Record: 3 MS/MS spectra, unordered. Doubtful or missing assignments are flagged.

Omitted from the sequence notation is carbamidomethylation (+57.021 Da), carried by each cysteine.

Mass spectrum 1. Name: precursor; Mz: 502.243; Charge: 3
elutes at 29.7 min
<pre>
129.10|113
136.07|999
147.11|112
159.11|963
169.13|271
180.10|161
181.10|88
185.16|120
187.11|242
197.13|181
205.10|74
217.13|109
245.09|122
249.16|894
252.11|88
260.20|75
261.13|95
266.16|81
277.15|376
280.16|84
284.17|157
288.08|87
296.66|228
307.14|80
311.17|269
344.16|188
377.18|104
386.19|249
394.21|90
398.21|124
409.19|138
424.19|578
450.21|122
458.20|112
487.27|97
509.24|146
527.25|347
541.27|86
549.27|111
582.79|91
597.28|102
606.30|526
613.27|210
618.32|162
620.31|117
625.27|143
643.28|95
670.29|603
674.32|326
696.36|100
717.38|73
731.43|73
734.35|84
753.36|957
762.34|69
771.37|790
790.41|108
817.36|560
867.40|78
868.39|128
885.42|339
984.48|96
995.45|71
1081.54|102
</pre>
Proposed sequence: YIM[+15.9949]PVNPFENHK
Probability: 0.99
Calculated mass: 1503.7180 Da
Explained intensity: 61%
Taxon: Flavobacterium johnsoniae
Precursor neutral mass: 1503.707 Da
Assignments: 147.11 (y1), 284.17 (y2), 398.21 (y3), 527.25 (y4), 674.32 (y5), 771.37 (y6), 386.19 (y6++), 885.42 (y7), 984.48 (y8), 1081.54 (y9), 541.27 (y9++), 277.15 (b2), 424.19 (b3), 620.31 (b5), 734.35 (b6), 129.10 (y1-H2O), 266.16 (y2-H2O), 509.24 (y4-H2O), 753.36 (y6-H2O), 377.18 (y6-H2O++), 867.40 (y7-H2O), 868.39 (y7-NH3), 249.16 (a2), 169.13 (int PV-CO), 197.13 (int PV), 245.09 (int M[+15.9949]P), 252.11 (int NH), 261.13 (int IM[+15.9949]), 311.17 (int PVN), 344.16 (int M[+15.9949]PV), 458.20 (int M[+15.9949]PVN), 625.27 (int PFENH), 136.07 (immonium Y)

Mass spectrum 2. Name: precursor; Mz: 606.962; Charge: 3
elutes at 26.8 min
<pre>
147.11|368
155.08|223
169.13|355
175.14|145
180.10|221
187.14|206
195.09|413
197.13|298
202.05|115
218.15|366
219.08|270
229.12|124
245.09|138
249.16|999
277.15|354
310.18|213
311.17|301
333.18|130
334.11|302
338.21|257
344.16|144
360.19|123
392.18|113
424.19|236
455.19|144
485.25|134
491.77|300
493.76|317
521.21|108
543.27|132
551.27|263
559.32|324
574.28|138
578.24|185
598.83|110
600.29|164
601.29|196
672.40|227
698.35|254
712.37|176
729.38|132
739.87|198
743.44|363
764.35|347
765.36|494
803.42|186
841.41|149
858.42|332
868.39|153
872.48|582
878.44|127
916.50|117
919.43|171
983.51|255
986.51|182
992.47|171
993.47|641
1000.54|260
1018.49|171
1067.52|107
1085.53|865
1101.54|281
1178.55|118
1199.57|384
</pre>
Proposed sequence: YIM[+15.9949]PVNPFENHKDAK
Probability: 0.99
Calculated mass: 1817.8771 Da
Explained intensity: 33%
Taxon: Flavobacterium johnsoniae
Precursor neutral mass: 1817.864 Da
Assignments: 147.11 (y1), 218.15 (y2), 333.18 (y3), 712.37 (y6), 841.41 (y7), 1085.53 (y9), 543.27 (y9++), 1199.57 (y10), 600.29 (y10++), 698.35 (y12++), 277.15 (b2), 424.19 (b3), 1067.52 (y9-H2O), 360.19 (b3-CH4SO), 249.16 (a2), 601.29 (precursor-NH3+++), 311.17 (int PVN), 344.16 (int M[+15.9949]PV)

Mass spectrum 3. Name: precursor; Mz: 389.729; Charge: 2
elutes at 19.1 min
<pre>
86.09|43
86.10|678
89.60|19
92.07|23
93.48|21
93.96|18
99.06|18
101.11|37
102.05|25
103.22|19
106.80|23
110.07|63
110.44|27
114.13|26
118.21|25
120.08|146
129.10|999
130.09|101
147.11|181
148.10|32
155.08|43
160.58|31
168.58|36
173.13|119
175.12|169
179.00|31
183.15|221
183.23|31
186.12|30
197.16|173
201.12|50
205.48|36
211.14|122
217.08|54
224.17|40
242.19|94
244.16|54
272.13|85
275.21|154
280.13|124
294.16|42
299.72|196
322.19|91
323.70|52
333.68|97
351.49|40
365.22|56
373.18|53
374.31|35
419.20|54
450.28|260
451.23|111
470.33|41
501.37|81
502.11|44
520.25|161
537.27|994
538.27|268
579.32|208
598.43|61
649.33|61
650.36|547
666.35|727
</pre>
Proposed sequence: KIAGAYR
Probability: 0.80
Lower-ranked matches: other (confidence 0.20)
Precursor neutral mass: 777.443 Da
Assignments: 175.12 (y1), 537.27 (y5), 650.36 (y6), 242.19 (b2), 520.25 (y5-NH3), 224.17 (b2-H2O), 101.11 (a1), 86.10 (immonium L/I)

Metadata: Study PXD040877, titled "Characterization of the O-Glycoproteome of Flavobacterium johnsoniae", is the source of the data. The specimen is from Flavobacterium johnsoniae UW101. Conditions of this sample: strain: UW101; material: soluble fraction; extract: SDS-PAGE gel bands, trypsin digest. Enzymatic digestion was performed using trypsin. Recorded on Orbitrap Fusion Lumos.